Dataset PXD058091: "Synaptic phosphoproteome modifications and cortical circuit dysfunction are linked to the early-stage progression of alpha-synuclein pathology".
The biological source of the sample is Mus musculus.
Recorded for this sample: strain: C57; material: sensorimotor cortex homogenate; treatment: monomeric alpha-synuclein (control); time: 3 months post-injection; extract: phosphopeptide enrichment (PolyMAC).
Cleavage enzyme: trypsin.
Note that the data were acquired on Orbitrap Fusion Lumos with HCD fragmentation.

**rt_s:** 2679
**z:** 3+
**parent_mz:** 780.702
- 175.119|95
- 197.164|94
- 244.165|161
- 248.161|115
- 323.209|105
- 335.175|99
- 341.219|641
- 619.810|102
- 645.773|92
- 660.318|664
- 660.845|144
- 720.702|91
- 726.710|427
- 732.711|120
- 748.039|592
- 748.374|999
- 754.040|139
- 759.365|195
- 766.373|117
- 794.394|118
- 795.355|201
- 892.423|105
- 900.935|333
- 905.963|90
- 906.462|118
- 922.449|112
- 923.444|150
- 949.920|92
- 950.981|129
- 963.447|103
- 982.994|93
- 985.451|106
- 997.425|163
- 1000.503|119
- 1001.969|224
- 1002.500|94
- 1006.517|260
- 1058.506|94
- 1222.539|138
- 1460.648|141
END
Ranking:
1. M[+15.9949]QRPS[+79.9663]LPDLSRPNTASGTGMK [very likely]
Modified residues: oxidation on M1 and phosphorylation on S5; Theoretical neutral mass: 2339.0763 Da; Bond coverage: 3 of 20; Source protein: WAS/WASL-interacting protein family member 2 (Wipf2, Q6PEV3); Residues: 151-171; Species: Mus musculus; Observed mass: 2339.084 Da
Annotation:
y3: 335.175
y10: 963.447
y15^2: 766.373
y18-H3PO4^2: 905.963
b8-H3PO4: 923.444
b19-H3PO4^2: 982.994
parent-H3PO4^3: 748.039
parent-CH4SO^3: 759.365
parent-H3PO4^3 13C: 748.374
y18-H3PO4^2 13C: 906.462